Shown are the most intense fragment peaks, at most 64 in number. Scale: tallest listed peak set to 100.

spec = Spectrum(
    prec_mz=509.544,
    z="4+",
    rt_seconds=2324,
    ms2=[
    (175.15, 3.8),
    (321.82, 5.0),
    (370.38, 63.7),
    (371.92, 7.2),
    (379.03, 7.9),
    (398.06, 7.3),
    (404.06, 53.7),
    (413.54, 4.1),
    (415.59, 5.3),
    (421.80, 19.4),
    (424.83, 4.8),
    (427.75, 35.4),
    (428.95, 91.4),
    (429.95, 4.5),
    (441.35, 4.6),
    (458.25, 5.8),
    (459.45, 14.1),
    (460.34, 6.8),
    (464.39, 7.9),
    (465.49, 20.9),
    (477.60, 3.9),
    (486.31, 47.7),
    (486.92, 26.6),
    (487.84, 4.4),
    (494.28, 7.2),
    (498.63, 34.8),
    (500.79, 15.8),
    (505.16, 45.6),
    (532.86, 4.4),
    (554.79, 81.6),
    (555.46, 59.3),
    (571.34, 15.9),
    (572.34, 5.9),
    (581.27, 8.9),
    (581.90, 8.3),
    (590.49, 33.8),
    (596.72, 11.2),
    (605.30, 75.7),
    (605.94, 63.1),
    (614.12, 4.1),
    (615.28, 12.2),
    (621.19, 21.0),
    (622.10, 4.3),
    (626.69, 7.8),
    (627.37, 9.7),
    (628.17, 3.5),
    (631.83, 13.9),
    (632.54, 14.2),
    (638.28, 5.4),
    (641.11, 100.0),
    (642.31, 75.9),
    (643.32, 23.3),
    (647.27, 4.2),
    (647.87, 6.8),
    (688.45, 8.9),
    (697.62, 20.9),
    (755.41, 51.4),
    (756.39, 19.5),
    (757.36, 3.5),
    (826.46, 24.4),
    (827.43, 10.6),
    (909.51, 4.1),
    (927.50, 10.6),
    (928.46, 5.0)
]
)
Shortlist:
* [+229.1629]-C[+125.0477]LALATHDNPLK[+229.1629]R (0.99)
PTMs: a TMT 6/10/11-plex tag on the N-terminus, N-ethylmaleimide on C1 and a TMT 6/10/11-plex tag on K12; Elemental formula: C84[13C]8H153N23[15N]2O24S; Calculated monoisotopic mass: 2034.1450 Da; Share of listed intensity explained: 66%; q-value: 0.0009; Source protein: Sarcoplasmic/endoplasmic reticulum calcium ATPase 2 (Atp2a2, O55143); Location: 560-572; Stretches of unproven order: P10-K12
Identified fragments: y1+ 175.15, y7+++ 370.38, y4++ 371.92, y8+++ 404.06, y9+++ 427.75, y5++ 428.95, b1+ 458.25, b6++ 464.39, y10+++ 465.49, y6++ 486.31, precursor-H2O++++ 505.16, b7++ 532.86, y7++ 554.79, b2+ 571.34, b2+ 13C 572.34, b8-H2O++ 581.27, b8++ 590.49, y8++ 605.30, b12+++ 621.19, y3-H2O+ 627.37, y9-H2O++ 631.83, y9++ 641.11, b9++ 647.27, y10-H2O++ 688.45, y10++ 697.62, b4+ 755.41, b4+ 13C 756.39, b5+ 826.46, b5+ 13C 827.43, b6-H2O+ 909.51, b6+ 927.50, b6+ 13C 928.46

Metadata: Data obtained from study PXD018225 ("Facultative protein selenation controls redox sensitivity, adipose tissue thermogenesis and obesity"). Species of origin: Mus musculus. Proteins were subjected to digestion with trypsin. MS2 spectra: CID, acquired on LTQ Orbitrap Velos. Fragment m/z values are accurate only to about 0.5.